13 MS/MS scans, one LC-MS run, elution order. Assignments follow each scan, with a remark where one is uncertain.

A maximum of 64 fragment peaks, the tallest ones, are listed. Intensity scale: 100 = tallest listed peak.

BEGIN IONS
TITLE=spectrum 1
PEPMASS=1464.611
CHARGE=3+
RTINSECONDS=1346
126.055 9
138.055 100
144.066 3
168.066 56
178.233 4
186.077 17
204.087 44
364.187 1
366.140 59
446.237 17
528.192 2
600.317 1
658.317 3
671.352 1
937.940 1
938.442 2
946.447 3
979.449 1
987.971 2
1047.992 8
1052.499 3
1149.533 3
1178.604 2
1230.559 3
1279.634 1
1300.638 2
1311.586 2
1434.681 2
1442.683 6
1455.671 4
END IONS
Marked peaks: oxonium HexNAc fragment = 138.055 | oxonium HexHexNAc = 366.140 | oxonium HexNAc-2H2O = 168.066 | oxonium HexNAc = 204.087 | oxonium HexNAc-H2O = 186.077 | y4 = 446.237 | Y1++ = 1047.992 | oxonium HexNAc fragment = 144.066 | Y2++ = 1149.533 | y6 = 658.317 | Y3++ = 1230.559 | Y0++ = 946.447 | oxonium Hex2HexNAc = 528.192 | Y4++ = 1311.586 | b3 = 364.187 | b6 = 671.352 | y9 = 979.449 | b5 = 600.317
First choice: TVYVHANQTGYPDPSSR plus an N-glycan near 2499 Da; its composition is open, taking the precursor as the M+1 isotope peak
Probability: 90%

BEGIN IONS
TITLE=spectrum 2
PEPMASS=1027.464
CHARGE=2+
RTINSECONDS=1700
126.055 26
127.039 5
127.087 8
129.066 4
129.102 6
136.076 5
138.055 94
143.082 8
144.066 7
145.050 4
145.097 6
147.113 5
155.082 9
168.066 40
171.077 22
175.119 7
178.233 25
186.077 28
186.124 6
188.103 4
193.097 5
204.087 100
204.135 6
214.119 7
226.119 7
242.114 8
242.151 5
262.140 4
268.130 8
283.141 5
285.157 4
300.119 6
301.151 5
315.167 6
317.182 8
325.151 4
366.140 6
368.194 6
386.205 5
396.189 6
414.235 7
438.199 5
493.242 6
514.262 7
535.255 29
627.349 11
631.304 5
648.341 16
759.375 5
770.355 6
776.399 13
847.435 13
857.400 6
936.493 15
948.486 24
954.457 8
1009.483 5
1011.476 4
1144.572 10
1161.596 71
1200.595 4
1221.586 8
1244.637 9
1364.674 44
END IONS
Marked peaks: oxonium HexNAc = 204.087 | oxonium HexNAc fragment = 138.055 | Y0 = 1161.596 | Y1 = 1364.674 | oxonium HexNAc-2H2O = 168.066 | y4 = 535.255 | oxonium HexNAc-H2O = 186.077 | y8 = 948.486 | y5 = 648.341 | y6 = 776.399 | y7 = 847.435 | b6 = 627.349 | b5 = 514.262 | int. TAQI = 414.235 | oxonium HexNAc fragment = 144.066 | b2 = 214.119 | oxonium HexHexNAc = 366.140 | y1-H2O = 129.102 | b7-NH3 = 770.355 | b3 = 315.167 | a2 = 186.124 | b4-H2O = 368.194 | y1 = 147.113 | y6-NH3 = 759.375 | int. TAQ = 301.151 | b4 = 386.205 | int. TAQ-H2O = 283.141 | int. QI = 242.151 | y2 = 262.140
First choice: N[Glycan:HexNAc2Hex3]VTAQIC[Carbamidomethyl]IDK
Probability: 90%
Intensity explained: 67%
Taxon: Homo sapiens
Order taken from the database: N1-V2, C7-I8

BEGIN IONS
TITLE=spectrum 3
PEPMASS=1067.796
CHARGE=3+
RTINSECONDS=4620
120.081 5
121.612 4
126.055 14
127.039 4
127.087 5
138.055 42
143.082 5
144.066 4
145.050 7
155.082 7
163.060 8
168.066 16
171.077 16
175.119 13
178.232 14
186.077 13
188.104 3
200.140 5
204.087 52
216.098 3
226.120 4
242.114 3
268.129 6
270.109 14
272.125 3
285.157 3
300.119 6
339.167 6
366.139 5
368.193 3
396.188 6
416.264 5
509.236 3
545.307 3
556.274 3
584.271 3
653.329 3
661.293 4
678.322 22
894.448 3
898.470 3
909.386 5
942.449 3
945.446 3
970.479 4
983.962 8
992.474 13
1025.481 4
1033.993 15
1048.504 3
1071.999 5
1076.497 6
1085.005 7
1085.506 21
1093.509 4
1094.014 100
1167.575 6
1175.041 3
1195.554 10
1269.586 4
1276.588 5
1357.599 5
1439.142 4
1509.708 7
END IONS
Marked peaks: Y1++ = 1094.014 | oxonium HexNAc = 204.087 | oxonium HexNAc fragment = 138.055 | b6 = 678.322 | oxonium HexNAc-2H2O = 168.066 | y1 = 175.119 | Y0++ = 992.474 | oxonium HexNAc-H2O = 186.077 | Y2++ = 1195.554 | b10-NH3 = 1076.497 | Y4++ = 1357.599 | oxonium HexHexNAc = 366.139 | imm F = 120.081 | Y3++ = 1276.588 | b8 = 909.386 | y3 = 416.264 | b6-NH3 = 661.293 | oxonium HexNAc fragment = 144.066 | b10 = 1093.509 | y8-NH3 = 945.446 | y4 = 545.307
First choice: RGTFTDC[Carbamidomethyl]ALAN[Glycan:HexNAc2Hex5]MTEQIR isolated at M+1
Probability: 90%
Intensity explained: 56%
Taxon: Homo sapiens
Order taken from the database: R1-D6, C7-A8, L9-A10, N11-T13, Q15-I16

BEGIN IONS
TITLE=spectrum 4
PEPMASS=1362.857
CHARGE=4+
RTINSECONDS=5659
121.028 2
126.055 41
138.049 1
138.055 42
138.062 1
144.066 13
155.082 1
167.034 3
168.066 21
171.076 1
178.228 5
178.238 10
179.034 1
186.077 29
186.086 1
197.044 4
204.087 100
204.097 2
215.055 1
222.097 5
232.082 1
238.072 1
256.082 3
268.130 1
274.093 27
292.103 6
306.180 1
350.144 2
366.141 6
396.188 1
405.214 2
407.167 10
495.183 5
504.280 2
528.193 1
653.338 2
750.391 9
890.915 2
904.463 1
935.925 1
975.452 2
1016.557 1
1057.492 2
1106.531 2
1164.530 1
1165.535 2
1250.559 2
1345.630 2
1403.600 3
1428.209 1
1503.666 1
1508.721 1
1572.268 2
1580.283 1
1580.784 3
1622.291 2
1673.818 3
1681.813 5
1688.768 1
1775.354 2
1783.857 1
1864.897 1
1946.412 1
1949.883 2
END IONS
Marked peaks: oxonium HexNAc = 204.087 | oxonium HexNAc fragment = 138.055 | oxonium HexNAc-H2O = 186.077 | oxonium NeuAc-H2O = 274.093 | oxonium HexNAc-2H2O = 168.066 | oxonium HexNAc fragment = 144.066 | y7 = 750.391 | oxonium HexHexNAc = 366.141 | oxonium NeuAc = 292.103 | Y1++ = 1681.813 | y13 = 1403.600 | Y0++ M+1 = 1580.784 | b4 = 504.280 | y9 = 1057.492 | b3 = 405.214 | y6 = 653.338 | y16 = 1688.768 | int. PG = 155.082 | oxonium Hex2HexNAc = 528.193 | b8 = 1016.557 | Y0++ = 1580.283 | y17-H2O = 1783.857
First choice: YIQVVYLHNNNISVVGSSDFC[Carbamidomethyl]PPGHNTK with an N-glycan of about 2288 Da, composition not settled, taking the precursor as the M+1 isotope peak
Probability: 90%

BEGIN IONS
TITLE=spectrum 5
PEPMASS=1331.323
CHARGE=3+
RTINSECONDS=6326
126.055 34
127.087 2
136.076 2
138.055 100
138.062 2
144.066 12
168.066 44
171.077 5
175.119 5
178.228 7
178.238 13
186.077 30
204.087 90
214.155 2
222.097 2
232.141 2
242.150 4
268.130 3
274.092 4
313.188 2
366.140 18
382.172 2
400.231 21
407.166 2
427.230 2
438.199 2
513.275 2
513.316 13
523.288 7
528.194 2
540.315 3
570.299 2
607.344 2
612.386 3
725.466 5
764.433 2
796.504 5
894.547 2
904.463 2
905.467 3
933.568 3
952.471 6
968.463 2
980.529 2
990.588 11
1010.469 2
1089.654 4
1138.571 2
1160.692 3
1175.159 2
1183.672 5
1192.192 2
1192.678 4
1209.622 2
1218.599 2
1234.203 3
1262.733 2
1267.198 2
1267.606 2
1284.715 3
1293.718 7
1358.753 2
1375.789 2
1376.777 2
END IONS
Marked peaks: oxonium HexNAc fragment = 138.055 | oxonium HexNAc = 204.087 | oxonium HexNAc-2H2O = 168.066 | oxonium HexNAc-H2O = 186.077 | y4 = 400.231 | oxonium HexHexNAc = 366.140 | y5 = 513.316 | oxonium HexNAc fragment = 144.066 | y10 = 990.588 | b5-NH3 = 523.288 | Y1++ = 1293.718 | y8 = 796.504 | y1 = 175.119 | y7 = 725.466 | b2 = 242.150 | y11 = 1089.654 | y9 = 933.568 | y12 = 1160.692 | b5 = 540.315 | y6 = 612.386 | a2 = 214.155 | Y0++ = 1192.192 | y14 = 1375.789 | int. NALQ = 427.230 | y2 = 232.141 | y14-NH3 = 1358.753 | b7-NH3 = 764.433 | oxonium Hex2HexNAc = 528.194 | b8 = 894.547 | int. ALQ = 313.188
First choice: QLINALQINNTAVGHALVLPAGR, glycosylated (about 1607 Da of glycan, composition uncertain), taking the precursor as the M+2 isotope peak
Probability: 90%

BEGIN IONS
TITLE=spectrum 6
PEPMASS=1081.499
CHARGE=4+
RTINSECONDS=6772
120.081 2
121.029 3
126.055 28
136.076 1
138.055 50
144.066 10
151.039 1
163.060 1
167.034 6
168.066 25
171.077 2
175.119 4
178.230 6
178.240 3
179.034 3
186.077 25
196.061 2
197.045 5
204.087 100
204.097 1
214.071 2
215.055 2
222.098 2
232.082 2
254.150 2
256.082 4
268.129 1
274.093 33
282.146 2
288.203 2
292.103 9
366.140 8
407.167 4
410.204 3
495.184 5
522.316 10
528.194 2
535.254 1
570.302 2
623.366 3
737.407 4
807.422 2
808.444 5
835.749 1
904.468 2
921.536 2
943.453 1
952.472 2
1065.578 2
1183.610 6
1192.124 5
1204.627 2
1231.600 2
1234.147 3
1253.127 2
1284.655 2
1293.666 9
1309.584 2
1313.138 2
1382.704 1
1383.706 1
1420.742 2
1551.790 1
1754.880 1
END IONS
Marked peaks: oxonium HexNAc = 204.087 | oxonium HexNAc fragment = 138.055 | oxonium HexNAc-H2O = 186.077 | oxonium HexNAc-2H2O = 168.066 | y4 = 522.316 | oxonium HexNAc fragment = 144.066 | Y1++ = 1293.666 | oxonium HexHexNAc = 366.140 | Y0++ = 1192.124 | y7 = 808.444 | y1 = 175.119 | y6 = 737.407 | y5 = 623.366 | y10 = 1065.578 | imm F = 120.081 | y2 = 288.203 | oxonium Hex2HexNAc = 528.194 | y8 = 921.536 | b12 = 1204.627 | y15 = 1551.790
First choice: LGLSFNSISAVDNGSLANTPHLR, glycosylated (about 1940 Da of glycan, composition uncertain)
Probability: 90%

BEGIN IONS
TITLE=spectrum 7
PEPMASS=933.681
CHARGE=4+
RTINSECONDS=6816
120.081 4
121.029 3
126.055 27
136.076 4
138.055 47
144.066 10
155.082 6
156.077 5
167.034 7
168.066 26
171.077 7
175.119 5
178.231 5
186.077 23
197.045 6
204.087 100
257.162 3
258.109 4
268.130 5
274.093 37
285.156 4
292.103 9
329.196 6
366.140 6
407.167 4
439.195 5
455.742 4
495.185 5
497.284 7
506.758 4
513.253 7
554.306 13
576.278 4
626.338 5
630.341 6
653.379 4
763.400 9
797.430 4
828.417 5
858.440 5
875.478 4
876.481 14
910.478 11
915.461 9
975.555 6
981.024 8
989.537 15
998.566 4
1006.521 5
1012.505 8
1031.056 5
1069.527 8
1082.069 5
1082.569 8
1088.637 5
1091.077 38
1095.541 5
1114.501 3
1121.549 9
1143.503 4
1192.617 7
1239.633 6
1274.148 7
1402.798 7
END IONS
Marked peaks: oxonium HexNAc = 204.087 | oxonium HexNAc fragment = 138.055 | Y1++ = 1091.077 | oxonium NeuAc-H2O = 274.093 | oxonium HexNAc-2H2O = 168.066 | oxonium HexNAc-H2O = 186.077 | Y0++ = 989.537 | y7 = 876.481 | oxonium HexNAc fragment = 144.066 | y6 = 763.400 | oxonium NeuAc = 292.103 | y4 = 513.253 | y12 = 1402.798 | Y2++ = 1192.617 | oxonium HexHexNAc = 366.140 | y8 = 975.555 | y5 = 626.338 | y9 = 1088.637 | y1 = 175.119 | b5 = 576.278 | imm F = 120.081
First choice: NSFN[Glycan:HexNAc4Hex4NeuAc1]ISNLLVLHLSHNR isolated at M+2
Probability: 90%
Intensity explained: 59%
Taxon: Homo sapiens
Order taken from the database: N1-I5, S6-L8, S14-N16

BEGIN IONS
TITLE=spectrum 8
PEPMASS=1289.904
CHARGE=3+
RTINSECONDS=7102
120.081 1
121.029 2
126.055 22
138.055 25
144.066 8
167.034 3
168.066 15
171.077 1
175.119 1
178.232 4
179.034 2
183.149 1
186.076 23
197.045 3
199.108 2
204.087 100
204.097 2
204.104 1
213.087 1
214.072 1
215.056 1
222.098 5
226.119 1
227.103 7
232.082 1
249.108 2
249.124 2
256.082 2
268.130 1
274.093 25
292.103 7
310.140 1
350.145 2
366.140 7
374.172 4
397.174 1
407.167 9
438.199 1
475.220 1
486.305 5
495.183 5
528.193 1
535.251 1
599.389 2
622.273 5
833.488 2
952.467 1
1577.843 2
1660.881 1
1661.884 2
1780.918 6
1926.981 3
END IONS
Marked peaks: oxonium HexNAc = 204.087 | oxonium NeuAc-H2O = 274.093 | oxonium HexNAc fragment = 138.055 | oxonium HexNAc-H2O = 186.076 | oxonium HexNAc-2H2O = 168.066 | oxonium HexNAc fragment = 144.066 | oxonium NeuAc = 292.103 | oxonium HexHexNAc = 366.140 | Y1 = 1780.918 | y4 = 486.305 | b3 = 374.172 | Y1+Fuc = 1926.981 | int. PT = 199.108 | y7 = 833.488 | Y0 = 1577.843 | y5 = 599.389 | y1 = 175.119 | imm F = 120.081 | oxonium Hex2HexNAc = 528.193
First choice: MIENGSLSFLPTLR, glycosylated (about 2288 Da of glycan, composition uncertain), taking the precursor as the M+2 isotope peak
Probability: 90%

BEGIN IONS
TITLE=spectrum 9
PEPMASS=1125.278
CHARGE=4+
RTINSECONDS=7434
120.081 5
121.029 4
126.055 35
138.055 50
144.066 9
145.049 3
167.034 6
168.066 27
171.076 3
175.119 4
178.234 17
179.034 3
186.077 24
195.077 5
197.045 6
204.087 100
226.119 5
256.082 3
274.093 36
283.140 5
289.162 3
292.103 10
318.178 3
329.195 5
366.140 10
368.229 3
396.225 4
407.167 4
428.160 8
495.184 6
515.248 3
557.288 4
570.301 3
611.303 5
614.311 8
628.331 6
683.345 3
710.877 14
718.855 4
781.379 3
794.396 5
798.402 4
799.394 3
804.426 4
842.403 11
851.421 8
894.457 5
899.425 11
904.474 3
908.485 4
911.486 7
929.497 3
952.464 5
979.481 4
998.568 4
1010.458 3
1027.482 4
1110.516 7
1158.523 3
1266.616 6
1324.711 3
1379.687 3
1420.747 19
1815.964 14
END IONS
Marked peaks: -
First choice: unknown

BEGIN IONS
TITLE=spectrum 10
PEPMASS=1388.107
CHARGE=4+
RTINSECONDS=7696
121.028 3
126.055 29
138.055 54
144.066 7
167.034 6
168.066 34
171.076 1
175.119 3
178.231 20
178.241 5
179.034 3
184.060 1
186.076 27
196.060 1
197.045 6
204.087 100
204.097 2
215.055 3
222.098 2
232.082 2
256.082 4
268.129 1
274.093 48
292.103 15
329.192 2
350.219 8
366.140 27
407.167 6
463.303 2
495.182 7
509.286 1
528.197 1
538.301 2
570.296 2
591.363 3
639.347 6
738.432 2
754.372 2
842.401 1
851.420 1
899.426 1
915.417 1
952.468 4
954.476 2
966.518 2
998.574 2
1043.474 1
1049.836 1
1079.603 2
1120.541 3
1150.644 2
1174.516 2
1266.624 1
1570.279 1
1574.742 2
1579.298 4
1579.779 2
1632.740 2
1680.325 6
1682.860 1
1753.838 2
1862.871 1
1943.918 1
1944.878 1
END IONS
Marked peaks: oxonium HexNAc = 204.087 | oxonium HexNAc fragment = 138.055 | oxonium NeuAc-H2O = 274.093 | oxonium HexNAc-2H2O = 168.066 | oxonium HexNAc-H2O = 186.076 | oxonium HexHexNAc = 366.140 | oxonium NeuAc = 292.103 | b3 = 350.219 | oxonium HexNAc fragment = 144.066 | Y1++ = 1680.325 | y5 = 639.347 | Y1+++ = 1120.541 | y1 = 175.119 | b5 = 591.363 | b4 = 463.303 | b9 = 1079.603 | b10 = 1150.644 | b6 = 738.432 | b8 = 966.518 | y4 = 538.301 | y6 = 754.372 | Y3++ = 1862.871 | oxonium Hex2HexNAc = 528.197 | Y4++ = 1943.918
First choice: VIHLQFNNIASITDDTFC[Carbamidomethyl]KANDTSYIR plus an N-glycan near 2393 Da; its composition is open
Probability: 90%

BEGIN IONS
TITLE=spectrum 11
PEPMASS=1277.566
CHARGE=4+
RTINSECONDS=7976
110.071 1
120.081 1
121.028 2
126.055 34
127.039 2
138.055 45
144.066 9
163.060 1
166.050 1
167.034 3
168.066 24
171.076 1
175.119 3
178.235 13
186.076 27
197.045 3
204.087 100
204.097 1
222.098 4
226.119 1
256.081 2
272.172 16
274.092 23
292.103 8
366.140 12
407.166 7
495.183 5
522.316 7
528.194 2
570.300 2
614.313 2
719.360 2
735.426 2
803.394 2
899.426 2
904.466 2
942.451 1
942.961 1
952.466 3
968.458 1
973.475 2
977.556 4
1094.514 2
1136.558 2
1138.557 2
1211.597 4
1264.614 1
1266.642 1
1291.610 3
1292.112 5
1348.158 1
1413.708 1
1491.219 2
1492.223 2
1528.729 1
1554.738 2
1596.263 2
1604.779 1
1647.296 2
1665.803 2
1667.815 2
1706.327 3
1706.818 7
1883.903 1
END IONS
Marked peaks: oxonium HexNAc = 204.087 | oxonium HexNAc fragment = 138.055 | oxonium HexNAc-H2O = 186.076 | oxonium HexNAc-2H2O = 168.066 | oxonium HexHexNAc = 366.140 | oxonium HexNAc fragment = 144.066 | Y1++ M+1 = 1706.818 | y4 = 522.316 | y22++ M+1 = 1292.112 | y21++ = 1211.597 | y8 = 977.556 | y1 = 175.119 | Y1++ = 1706.327 | y22++ = 1291.610 | oxonium Hex2HexNAc = 528.194 | y14 = 1665.803 | y26++ = 1491.219 | y6 = 735.426 | y12 = 1413.708 | y23++ = 1348.158 | y16++ M+1 = 942.961 | y16 = 1883.903 | imm F = 120.081 | y11 = 1266.642 | y13 = 1528.729 | imm H = 110.071 | Y0++ = 1604.779 | y16++ = 942.451
First choice: INGTQIC[Carbamidomethyl]PNDLVAFHDFSSDLENVPHLR plus an N-glycan near 1899 Da; its composition is open
Probability: 90%

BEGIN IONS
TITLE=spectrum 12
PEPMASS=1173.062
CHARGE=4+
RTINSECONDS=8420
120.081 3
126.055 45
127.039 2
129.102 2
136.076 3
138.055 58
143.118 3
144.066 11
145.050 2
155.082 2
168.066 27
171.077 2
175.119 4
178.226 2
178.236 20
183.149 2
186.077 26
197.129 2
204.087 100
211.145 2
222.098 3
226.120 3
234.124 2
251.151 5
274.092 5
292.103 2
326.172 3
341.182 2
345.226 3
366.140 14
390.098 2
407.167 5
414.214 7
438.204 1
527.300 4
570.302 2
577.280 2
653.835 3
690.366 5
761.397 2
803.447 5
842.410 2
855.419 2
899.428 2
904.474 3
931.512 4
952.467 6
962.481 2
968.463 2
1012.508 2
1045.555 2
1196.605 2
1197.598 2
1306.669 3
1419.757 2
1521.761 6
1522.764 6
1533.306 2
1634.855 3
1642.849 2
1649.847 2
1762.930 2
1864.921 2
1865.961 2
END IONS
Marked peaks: -
First choice: unknown

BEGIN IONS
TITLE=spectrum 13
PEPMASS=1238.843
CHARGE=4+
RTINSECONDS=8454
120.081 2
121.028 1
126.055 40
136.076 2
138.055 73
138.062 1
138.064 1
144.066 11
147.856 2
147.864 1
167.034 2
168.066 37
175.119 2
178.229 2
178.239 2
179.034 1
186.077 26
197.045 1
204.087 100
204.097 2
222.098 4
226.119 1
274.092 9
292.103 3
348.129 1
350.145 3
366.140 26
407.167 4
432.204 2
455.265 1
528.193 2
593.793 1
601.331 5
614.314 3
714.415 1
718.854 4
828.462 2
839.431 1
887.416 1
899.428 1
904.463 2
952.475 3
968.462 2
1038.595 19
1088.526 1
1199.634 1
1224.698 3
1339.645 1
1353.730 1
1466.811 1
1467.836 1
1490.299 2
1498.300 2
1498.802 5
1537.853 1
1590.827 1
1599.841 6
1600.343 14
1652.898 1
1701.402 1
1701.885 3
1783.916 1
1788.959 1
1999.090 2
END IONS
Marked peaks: oxonium HexNAc = 204.087 | oxonium HexNAc fragment = 138.055 | oxonium HexNAc-2H2O = 168.066 | oxonium HexNAc-H2O = 186.077 | oxonium HexHexNAc = 366.140 | y9 = 1038.595 | Y1++ M+1 = 1600.343 | oxonium HexNAc fragment = 144.066 | Y1++ = 1599.841 | y5 = 601.331 | Y0++ M+1 = 1498.802 | y11 = 1224.698 | y1 = 175.119 | y7 = 828.462 | Y0++ = 1498.300 | imm F = 120.081 | oxonium Hex2HexNAc = 528.193 | imm Y = 136.076 | y16 = 1788.959 | y13 = 1466.811 | Y2++ = 1701.402 | y14 = 1537.853 | y6 = 714.415 | y12 = 1353.730 | b4 = 455.265
First choice: LNNLTFLYLDHNALESVPLNLPESLR with an N-glycan of about 1956 Da, composition not settled, taking the precursor as the M+1 isotope peak
Probability: 90%

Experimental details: Sample source (organism): Homo sapiens. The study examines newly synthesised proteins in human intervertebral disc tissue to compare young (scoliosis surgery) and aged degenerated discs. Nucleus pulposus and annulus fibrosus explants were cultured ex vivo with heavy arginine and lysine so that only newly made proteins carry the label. Experimental condition: material: annulus fibrosus; clinical group: adolescent idiopathic scoliosis (young, non-degenerated); treatment: ex vivo explant culture with heavy arginine and lysine in hypoxia (1% oxygen); time: 7 days; medium: arginine- and lysine-free alpha-MEM with 10% dialysed FBS, Arg6 and Lys4. Protease for the digest: trypsin. Mass spectrometer: Orbitrap Fusion Lumos. Fragmentation method: HCD.